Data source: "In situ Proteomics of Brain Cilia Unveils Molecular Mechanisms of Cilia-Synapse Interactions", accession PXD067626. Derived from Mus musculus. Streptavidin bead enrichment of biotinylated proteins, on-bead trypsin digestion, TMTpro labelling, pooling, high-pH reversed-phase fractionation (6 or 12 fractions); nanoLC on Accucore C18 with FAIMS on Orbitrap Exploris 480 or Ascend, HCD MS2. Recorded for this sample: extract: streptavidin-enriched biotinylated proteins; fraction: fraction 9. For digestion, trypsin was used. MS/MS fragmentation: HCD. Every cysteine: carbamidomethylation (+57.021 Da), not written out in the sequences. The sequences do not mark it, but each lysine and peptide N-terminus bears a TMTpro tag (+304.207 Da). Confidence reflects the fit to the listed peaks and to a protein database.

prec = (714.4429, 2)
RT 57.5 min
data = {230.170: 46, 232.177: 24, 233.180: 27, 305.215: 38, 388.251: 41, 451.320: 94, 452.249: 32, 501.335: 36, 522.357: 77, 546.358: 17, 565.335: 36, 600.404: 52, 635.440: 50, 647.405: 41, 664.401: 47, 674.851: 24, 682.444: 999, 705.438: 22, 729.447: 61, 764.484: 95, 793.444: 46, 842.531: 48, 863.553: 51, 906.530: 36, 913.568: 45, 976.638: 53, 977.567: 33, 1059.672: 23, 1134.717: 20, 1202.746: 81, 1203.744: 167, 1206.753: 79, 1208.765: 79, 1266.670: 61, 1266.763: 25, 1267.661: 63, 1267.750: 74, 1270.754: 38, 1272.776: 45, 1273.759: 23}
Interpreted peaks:
- y1, 451.320
- y2, 522.357
- y3, 635.440
- y4, 764.484
- y5, 863.553
- y6, 976.638
- b1, 452.249
- b2, 565.335
- b3, 664.401
- b4, 793.444
- b5, 906.530
- b6, 977.567
- b2-CH4SO, 501.335
- b3-CH4SO, 600.404
- b4-CH4SO, 729.447
- b5-CH4SO, 842.531
- b6-CH4SO, 913.568
- parent-CH4SO++, 682.444
- parent-H2O++, 705.438
- tag ion, 305.215
Putative peptide: M[Oxidation]LVELAK
Confidence: confident, 99%
Modified residues: oxidation on M1 | Mass error: -0.2 ppm | Explained intensity: 66% | Observed mass: 1426.871 Da | Termini: one end was not made by the enzyme | Stretches of unproven order: none